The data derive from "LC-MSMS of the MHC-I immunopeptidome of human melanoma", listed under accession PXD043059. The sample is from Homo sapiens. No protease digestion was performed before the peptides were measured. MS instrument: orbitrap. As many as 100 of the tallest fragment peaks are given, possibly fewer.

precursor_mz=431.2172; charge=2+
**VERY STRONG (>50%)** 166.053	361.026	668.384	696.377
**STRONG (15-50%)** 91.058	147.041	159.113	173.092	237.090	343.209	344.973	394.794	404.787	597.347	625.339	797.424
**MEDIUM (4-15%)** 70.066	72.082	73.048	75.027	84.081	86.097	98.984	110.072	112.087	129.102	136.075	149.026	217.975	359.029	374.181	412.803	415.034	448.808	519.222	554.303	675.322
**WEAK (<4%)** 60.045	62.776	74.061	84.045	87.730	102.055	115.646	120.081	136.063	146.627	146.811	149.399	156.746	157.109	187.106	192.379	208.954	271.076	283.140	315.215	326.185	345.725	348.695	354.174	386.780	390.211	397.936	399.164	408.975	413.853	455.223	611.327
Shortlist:
* SVRPGGAAM[Oxidation] - 0.99
Calculated mass: 860.4174 Da; Matched intensity: 57%; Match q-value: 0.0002; Taxon: Homo sapiens; Neutral mass: 860.420 Da
Ion assignments: a1 (60.045), immonium P (70.066), immonium V (72.082), y1-CH4SO (102.055), immonium R-NH3 (112.087), a2 (159.113), y1 (166.053), y2-CH4SO (173.092), b2 (187.106), y2 (237.090), PGGA internal (283.140), a3 (315.215), b3-NH3 (326.185), b3 (343.209), b8++ (348.695), PGGAA internal (354.174), y6-CH4SO (455.223), y6 (519.222), b6 (554.303), a7 (597.347), y7-CH4SO (611.327), b7 (625.339), a8 (668.384), y7 (675.322), b8 (696.377)